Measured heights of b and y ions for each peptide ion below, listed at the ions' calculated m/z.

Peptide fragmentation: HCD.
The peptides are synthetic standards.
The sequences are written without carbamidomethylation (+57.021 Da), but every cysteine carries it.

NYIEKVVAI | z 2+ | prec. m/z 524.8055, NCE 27
[132.102, 59] = y(1)
[203.139, 64] = y(2)
[278.114, 72] = b(2)
[302.207, 4] = y(3)
[386.252, 6] = y(7)^2+
[391.198, 39] = b(3)
[401.276, 2] = y(4)
[423.740, 2] = b(7)^2+
[459.258, 4] = b(8)^2+
[467.784, 3] = y(8)^2+
[520.240, 10] = b(4)
[529.371, 15] = y(5)
[648.335, 6] = b(5)
[658.413, 74] = y(6)
[747.404, 35] = b(6)
[771.497, 100] = y(7)
[846.472, 40] = b(7)
[917.509, 29] = b(8)
[934.561, 3] = y(8)

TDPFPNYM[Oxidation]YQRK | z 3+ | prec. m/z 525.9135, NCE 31
[147.113, 3] = y(1)
[217.082, 23] = b(2)
[303.214, 2] = y(2)
[314.135, 1] = b(3)
[371.189, 1] = y(5)^2+
[431.272, 2] = y(3)
[452.721, 2] = y(6)^2+
[461.203, 1] = b(4)
[509.742, 5] = y(7)^2+
[558.269, 100] = y(8)^2+
[594.336, 5] = y(4)
[631.803, 19] = y(9)^2+
[680.329, 16] = y(10)^2+
[737.843, 1] = y(11)^2+
[741.371, 3] = y(5)
[904.435, 4] = y(6)
[1018.477, 3] = y(7)
[1115.530, 11] = y(8)
[1262.599, 1] = y(9)

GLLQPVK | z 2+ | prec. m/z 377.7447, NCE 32
[147.113, 26] = y(1)
[171.113, 16] = b(2)
[246.181, 9] = y(2)
[284.197, 3] = b(3)
[292.692, 2] = y(5)^2+
[343.234, 100] = y(3)
[412.255, 1] = b(4)
[471.293, 4] = y(4)
[584.377, 31] = y(5)

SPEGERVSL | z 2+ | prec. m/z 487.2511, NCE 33
[132.102, 6] = y(1)
[185.092, 24] = b(2)
[219.134, 9] = y(2)
[314.135, 6] = b(3)
[328.654, 3] = b(6)^2+
[378.188, 7] = b(7)^2+
[421.704, 2] = b(8)^2+
[443.735, 78] = y(8)^2+
[474.303, 6] = y(4)
[603.346, 6] = y(5)
[656.300, 4] = b(6)
[660.367, 87] = y(6)
[755.368, 4] = b(7)
[789.410, 100] = y(7)
[842.400, 4] = b(8)
[886.463, 8] = y(8)

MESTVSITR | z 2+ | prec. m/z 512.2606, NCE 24
[175.119, 3] = y(1)
[261.090, 54] = b(2)
[276.167, 13] = y(2)
[348.122, 7] = b(3)
[382.219, 1] = y(7)^2+
[389.251, 8] = y(3)
[446.740, 1] = y(8)^2+
[449.170, 2] = b(4)
[476.283, 31] = y(4)
[548.238, 3] = b(5)
[575.351, 12] = y(5)
[635.271, 1] = b(6)
[676.399, 13] = y(6)
[748.355, 1] = b(7)
[763.431, 100] = y(7)
[892.473, 29] = y(8)

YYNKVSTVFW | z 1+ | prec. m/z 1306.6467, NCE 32
[327.134, 32] = b(2)
[352.166, 8] = y(2)
[441.177, 31] = b(3)
[569.272, 45] = b(4)
[668.340, 100] = b(5)
[755.372, 29] = b(6)
[856.420, 21] = b(7)
[955.488, 28] = b(8)
[1102.557, 11] = b(9)

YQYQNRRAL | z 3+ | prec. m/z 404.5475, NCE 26
[132.102, 1] = y(1)
[203.139, 1] = y(2)
[258.174, 1] = y(4)^2+
[292.129, 6] = b(2)
[315.196, 1] = y(5)^2+
[359.240, 1] = y(3)
[379.225, 4] = y(6)^2+
[455.193, 1] = b(3)
[460.757, 100] = y(7)^2+
[505.252, 1] = b(7)^2+
[524.786, 82] = y(8)^2+